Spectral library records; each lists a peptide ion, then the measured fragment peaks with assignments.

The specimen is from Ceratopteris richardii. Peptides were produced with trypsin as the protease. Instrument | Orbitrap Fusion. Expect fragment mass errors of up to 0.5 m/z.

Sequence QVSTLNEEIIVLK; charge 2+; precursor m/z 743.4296
<peaks>
  (359.27 | 2.7) (y(3))
  (363.25 | 2.0)
  (381.21 | 3.5)
  (472.34 | 3.4) (y(4))
  (494.23 | 4.2)
  (512.30 | 1.9)
  (522.46 | 1.4)
  (578.95 | 3.0)
  (585.50 | 1.5) (y(5))
  (586.48 | 1.8)
  (612.01 | 1.3)
  (614.60 | 1.7)
  (620.88 | 1.4)
  (629.82 | 6.1) (y(11)++)
  (630.43 | 3.4)
  (676.08 | 1.5)
  (676.85 | 3.2)
  (686.22 | 7.1)
  (687.12 | 1.2)
  (707.64 | 1.2)
  (711.47 | 1.3)
  (712.52 | 1.7)
  (713.60 | 1.9)
  (714.50 | 4.1) (y(6))
  (715.71 | 3.0)
  (716.98 | 4.7)
  (717.94 | 1.9)
  (721.48 | 1.8)
  (724.72 | 1.4)
  (725.57 | 8.9)
  (726.58 | 2.9)
  (728.54 | 1.7)
  (729.44 | 1.7)
  (731.10 | 3.7)
  (731.92 | 1.7)
  (734.66 | 100.0) (p-H2O++)
  (755.35 | 1.6)
  (832.49 | 1.3)
  (843.58 | 3.9) (y(7))
  (851.99 | 2.2)
  (859.63 | 3.4)
  (884.58 | 3.0)
  (901.78 | 4.0)
  (902.62 | 5.5)
  (940.56 | 1.4)
  (951.59 | 2.9)
  (952.20 | 2.2)
  (957.57 | 17.1) (y(8))
  (958.55 | 6.1) (y(8) M+1)
  (997.48 | 3.5) (b(9)-NH3)
  (1008.27 | 4.9)
  (1009.18 | 1.8)
  (1070.63 | 4.6) (y(9))
  (1071.63 | 1.9) (y(9) M+1)
  (1110.54 | 2.9) (b(10)-NH3)
  (1111.53 | 1.4) (b(10)-NH3 M+1)
  (1127.52 | 1.4)
  (1156.71 | 1.8)
  (1171.81 | 2.6) (y(10))
  (1172.66 | 1.4) (y(10) M+1)
  (1209.66 | 3.0) (b(11)-NH3)
  (1258.76 | 14.3) (y(11))
  (1259.73 | 7.6) (y(11) M+1)
  (1322.70 | 1.2)
</peaks>
Est. probability: 99%